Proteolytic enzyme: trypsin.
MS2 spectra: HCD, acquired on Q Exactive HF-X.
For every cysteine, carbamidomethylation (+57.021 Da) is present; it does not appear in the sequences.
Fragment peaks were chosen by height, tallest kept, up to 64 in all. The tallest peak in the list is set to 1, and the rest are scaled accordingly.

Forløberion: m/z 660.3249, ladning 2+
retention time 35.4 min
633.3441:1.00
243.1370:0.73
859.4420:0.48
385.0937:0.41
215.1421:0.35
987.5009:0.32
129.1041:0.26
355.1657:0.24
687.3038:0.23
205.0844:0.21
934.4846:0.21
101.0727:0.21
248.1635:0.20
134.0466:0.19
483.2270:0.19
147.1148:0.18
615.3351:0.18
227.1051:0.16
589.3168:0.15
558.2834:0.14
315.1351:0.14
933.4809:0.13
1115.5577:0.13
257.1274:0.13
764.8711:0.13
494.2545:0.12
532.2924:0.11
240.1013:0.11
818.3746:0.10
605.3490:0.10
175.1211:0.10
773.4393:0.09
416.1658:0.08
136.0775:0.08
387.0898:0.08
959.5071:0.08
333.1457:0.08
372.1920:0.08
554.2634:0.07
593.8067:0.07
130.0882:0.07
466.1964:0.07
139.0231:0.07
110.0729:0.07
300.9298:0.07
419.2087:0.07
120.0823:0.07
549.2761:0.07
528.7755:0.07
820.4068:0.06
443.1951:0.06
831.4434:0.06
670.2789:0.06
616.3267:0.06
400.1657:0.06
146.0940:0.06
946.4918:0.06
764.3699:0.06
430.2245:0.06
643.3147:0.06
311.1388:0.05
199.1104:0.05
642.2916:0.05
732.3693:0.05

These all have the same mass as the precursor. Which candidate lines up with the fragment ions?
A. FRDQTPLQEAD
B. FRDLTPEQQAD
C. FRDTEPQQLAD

Choice B, FRDLTPEQQAD. Matched b and y ions: 6 for A, 14 for B and 6 for C.

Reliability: high, 99%
Annotation:
- imm. Q, 101.0727
- imm. F, 120.0823
- y1, 134.0466
- y2, 205.0844
- y3-H2O, 315.1351
- y3, 333.1457
- PEQ internal, 355.1657
- b3, 419.2087
- b7++, 430.2245
- y4-H2O, 443.1951
- PEQQ internal, 483.2270
- b8++, 494.2545
- b4, 532.2924
- b9-H2O++, 549.2761
- PEQQA internal, 554.2634
- b9++, 558.2834
- b10++, 593.8067
- a5, 605.3490
- b5-H2O, 615.3351
- b5, 633.3441
- y6-NH3, 670.2789
- y6, 687.3038
- a7, 831.4434
- b7, 859.4420
- a8, 959.5071
- b8, 987.5009
- b9, 1115.5577